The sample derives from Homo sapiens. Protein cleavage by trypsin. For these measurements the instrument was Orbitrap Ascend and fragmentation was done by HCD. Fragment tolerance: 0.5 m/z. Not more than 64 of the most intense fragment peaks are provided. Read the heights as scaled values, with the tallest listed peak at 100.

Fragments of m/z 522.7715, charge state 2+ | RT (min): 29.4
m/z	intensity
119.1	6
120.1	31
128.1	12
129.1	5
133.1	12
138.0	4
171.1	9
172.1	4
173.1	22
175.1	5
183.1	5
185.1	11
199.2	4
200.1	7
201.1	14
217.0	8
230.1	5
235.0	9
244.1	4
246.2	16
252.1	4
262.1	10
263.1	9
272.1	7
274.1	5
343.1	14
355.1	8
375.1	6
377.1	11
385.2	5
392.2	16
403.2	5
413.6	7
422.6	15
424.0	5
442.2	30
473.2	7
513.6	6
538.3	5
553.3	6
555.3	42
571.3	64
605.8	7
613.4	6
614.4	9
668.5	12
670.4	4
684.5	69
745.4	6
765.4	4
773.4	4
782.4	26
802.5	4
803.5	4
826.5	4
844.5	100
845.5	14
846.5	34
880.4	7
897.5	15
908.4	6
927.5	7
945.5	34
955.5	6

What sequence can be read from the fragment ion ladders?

The precursor's neutral mass is 1043.528 Da, given m/z 522.7715 and charge 2+.

y fragments, read from the C-terminus, starting with one water and one proton (19.018):
y? 185.1: +166.1 = a stretch of undetermined residues
y? 355.1: +170.0 = maybe A + V, or G + L/I; order not shown
y? 442.2: +87.1 = S
y? 571.3: +129.1 = E
y? 684.5: +113.2 = L/I
y? 844.5: +160.0 = C(+57.02)
y? 945.5: +101.0 = T
Step from the final y ion to the whole peptide (MH+): 99.0 = V

These steps get as far as VTC(cam)LES{170.0}{166.1}, leaving the gaps open. Each L may be isoleucine.

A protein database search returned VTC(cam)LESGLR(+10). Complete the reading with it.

GL accounts for the 170.0 gap (calc. 170.106).
R(+10) accounts for the 166.1 gap (calc. 166.109).
The peptide's calculated mass is 1043.531 Da.

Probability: 0.99
Explained peaks:
844.5 y7
684.5 y6
571.3 y5
945.5 y8
442.2 y4
173.1 a2
422.6 y7++
343.1 b3-H2O
845.5 y7 isotope
201.1 b2
185.1 y1
355.1 y3
927.5 y8-H2O
553.3 y5-H2O
183.1 b2-H2O
826.5 y7-H2O